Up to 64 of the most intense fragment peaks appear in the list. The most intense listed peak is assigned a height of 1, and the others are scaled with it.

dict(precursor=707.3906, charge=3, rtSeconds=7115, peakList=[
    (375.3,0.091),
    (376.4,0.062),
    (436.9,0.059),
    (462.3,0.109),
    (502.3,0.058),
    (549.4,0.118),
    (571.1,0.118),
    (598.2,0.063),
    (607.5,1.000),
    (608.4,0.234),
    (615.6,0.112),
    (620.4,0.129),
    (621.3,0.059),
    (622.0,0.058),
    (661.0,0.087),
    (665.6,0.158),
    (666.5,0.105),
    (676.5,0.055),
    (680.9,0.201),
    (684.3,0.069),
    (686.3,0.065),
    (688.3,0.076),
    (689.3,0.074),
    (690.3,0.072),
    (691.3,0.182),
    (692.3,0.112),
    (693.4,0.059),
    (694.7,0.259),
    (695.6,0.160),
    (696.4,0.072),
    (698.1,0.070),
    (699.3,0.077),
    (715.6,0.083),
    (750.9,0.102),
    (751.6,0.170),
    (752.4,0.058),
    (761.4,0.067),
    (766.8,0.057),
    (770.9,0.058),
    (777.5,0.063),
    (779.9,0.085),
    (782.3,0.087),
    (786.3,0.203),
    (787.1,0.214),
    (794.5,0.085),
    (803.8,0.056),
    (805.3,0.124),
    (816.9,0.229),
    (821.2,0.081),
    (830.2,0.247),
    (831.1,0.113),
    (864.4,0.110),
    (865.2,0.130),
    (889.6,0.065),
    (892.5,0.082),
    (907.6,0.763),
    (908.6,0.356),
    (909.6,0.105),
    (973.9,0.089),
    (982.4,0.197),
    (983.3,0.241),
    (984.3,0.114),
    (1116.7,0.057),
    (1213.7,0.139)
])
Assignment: [TMT6plex]-IYSNSLPPSAAVAASSSLR (high)
Share of listed intensity explained: 42%
From protein: Inner nuclear membrane protein Man1 (LEMD3, Q9Y2U8)
Protein positions: 405-423
Protein's organism: Homo sapiens
Stretches of unproven order: I1-S5, P8-V12, S17-L18
Annotated peaks: y13++ = 607.5, b6 = 907.6, b6 13C = 908.6, b15++ = 830.2, y7 = 691.3, y13 = 1213.7, y6 = 620.4, y5 = 549.4, y4 = 462.3, b13++ = 750.9, y3 = 375.3, b18++ = 973.9, b5 = 794.5, b12++ = 715.6, b15-H2O++ = 821.2, y6 13C = 621.3, y12 = 1116.7

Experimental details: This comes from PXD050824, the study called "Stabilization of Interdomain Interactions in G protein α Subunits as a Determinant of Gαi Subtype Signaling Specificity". Species of origin: Homo sapiens. Digested with trypsin. Spectra were recorded on Orbitrap Fusion using CID fragmentation. Low-resolution MS/MS; allow 0.5 m/z on fragment masses.